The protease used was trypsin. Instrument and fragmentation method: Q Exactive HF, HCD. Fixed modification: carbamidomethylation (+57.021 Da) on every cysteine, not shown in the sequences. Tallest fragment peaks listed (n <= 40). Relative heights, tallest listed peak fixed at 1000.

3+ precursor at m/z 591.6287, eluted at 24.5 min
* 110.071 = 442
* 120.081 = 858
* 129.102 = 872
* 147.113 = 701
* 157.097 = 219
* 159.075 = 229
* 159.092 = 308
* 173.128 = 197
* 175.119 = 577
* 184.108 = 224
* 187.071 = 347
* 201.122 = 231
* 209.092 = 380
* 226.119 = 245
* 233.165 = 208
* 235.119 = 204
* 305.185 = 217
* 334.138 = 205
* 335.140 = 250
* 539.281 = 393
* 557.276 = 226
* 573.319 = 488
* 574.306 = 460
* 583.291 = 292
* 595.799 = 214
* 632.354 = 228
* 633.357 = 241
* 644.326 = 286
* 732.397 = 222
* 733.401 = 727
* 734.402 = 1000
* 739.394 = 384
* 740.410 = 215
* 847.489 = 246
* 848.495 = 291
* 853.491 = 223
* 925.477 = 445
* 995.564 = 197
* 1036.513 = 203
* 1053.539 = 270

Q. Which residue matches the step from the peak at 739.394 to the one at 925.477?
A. That is a gap of 186.083, so it matches tryptophan (W) (residue mass 186.079).

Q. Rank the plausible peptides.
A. NKENPHQWTVSFGTK
Confidence in the match: 99%
Other contenders: n/a

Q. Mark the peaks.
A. {"y(1)": 147.113, "y(3)": 305.185, "y(5)": 539.281, "y(7)": 739.394, "y(8)": 925.477, "y(9)": 1053.539, "y(10)²⁺": 595.799, "y(11)²⁺": 644.326, "b(5)": 583.291, "y(1)-H2O": 129.102, "y(9)-NH3": 1036.513, "b(2)-NH3": 226.119, "imm. H": 110.071, "imm. F": 120.081, "imm. W": 159.092}

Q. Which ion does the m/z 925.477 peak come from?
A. Peak m/z 925.477 -> y(8): the last 8 residues (WTVSFGTK), charge 1+.

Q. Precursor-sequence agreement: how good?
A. Calculated m/z: 591.6287; error: +0.1 ppm.

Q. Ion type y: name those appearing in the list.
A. y1, y3, y5, y7, y8, y9, y10 and y11.

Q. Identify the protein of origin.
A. Transmembrane protease serine (TMPRSS11A, E1BQ07), residues 231 to 245.